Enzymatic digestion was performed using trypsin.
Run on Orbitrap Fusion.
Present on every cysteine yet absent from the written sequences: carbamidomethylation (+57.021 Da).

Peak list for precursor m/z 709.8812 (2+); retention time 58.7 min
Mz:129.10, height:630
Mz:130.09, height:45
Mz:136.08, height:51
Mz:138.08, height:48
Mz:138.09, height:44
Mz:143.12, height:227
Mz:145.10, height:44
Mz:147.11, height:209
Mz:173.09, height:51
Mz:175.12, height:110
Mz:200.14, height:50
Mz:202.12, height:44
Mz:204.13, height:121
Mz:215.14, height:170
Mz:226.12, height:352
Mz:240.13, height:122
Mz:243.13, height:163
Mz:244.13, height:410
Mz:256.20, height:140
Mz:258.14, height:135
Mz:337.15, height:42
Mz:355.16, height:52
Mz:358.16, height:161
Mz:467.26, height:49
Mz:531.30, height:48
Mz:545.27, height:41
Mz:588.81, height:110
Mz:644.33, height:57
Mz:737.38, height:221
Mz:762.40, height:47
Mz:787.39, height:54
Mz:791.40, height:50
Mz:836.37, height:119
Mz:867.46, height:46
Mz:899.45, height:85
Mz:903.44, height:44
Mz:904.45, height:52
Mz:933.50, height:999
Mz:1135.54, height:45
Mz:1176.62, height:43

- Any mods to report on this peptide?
  None to report.

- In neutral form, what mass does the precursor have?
  The m/z less the proton mass (1.00728), all multiplied by 2, is 1417.748 Da.

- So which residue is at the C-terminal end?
  Lysine [K].

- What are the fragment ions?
  y1-H2O = 129.10; y1-NH3 = 130.09; immonium Y = 136.08; y1 = 147.11; a2 = 215.14; b2 = 243.13; int. DK = 244.13; y2-H2O = 258.14; b3 = 358.16; y8²⁺ = 467.26; y9²⁺ = 531.30; int. PVGQY = 545.27; y10²⁺ = 588.81; y11-H2O²⁺ = 644.33; y6 = 737.38; b8 = 867.46; y8 = 933.50; y10 = 1176.62

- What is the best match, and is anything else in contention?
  {"LEDKPVGQYLEK": "99%"}

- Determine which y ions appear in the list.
  y1, y6, y8, y9 and y10.

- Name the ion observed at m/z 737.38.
  Ion: y6. m/z: 737.38. Corresponds to the last 6 residues (GQYLEK), charge 1+.

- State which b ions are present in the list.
  b2, b3 and b8.

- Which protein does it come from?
  Cold induced protein (LOC123077817, W5D5R6), residues 56 to 67; number of other genes with the same peptide: 2.